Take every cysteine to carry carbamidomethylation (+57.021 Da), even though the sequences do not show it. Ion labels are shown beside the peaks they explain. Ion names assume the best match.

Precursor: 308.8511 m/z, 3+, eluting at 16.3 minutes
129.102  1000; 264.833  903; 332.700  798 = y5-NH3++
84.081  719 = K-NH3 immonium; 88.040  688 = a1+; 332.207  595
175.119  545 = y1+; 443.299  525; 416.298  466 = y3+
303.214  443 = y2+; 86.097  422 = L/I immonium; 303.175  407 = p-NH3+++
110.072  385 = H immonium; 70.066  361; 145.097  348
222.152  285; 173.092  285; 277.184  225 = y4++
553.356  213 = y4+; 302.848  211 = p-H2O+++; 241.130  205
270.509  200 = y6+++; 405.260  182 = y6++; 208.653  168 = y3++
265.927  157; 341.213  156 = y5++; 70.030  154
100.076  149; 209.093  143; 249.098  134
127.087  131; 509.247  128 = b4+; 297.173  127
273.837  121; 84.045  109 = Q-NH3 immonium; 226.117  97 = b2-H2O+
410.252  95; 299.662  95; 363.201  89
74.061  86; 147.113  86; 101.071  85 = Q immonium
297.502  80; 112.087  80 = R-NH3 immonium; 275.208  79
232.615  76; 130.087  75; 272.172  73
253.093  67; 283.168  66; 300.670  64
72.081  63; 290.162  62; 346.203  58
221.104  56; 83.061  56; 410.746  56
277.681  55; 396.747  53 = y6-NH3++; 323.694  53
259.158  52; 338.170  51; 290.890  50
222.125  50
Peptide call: DKQHLKR [very high]
Modified residues: none
Theoretical neutral mass: 923.5301 Da
Intensity explained: 48%
Cleavages seen: 6 of 6
Protein match: Cell division cycle 5-like protein (CDC5L, Q99459)
Location: 263-269
Neutral mass: 923.531 Da
Stretches of unproven order: none

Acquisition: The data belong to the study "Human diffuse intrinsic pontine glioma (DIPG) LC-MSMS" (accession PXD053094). Species sampled: Homo sapiens. Experimental condition: material: anti-Flag immunoprecipitate from whole-cell lysate; extract: Flag affinity pull-down, SDS-PAGE gel bands. Digest: trypsin. Acquisition: HCD on Q Exactive HF.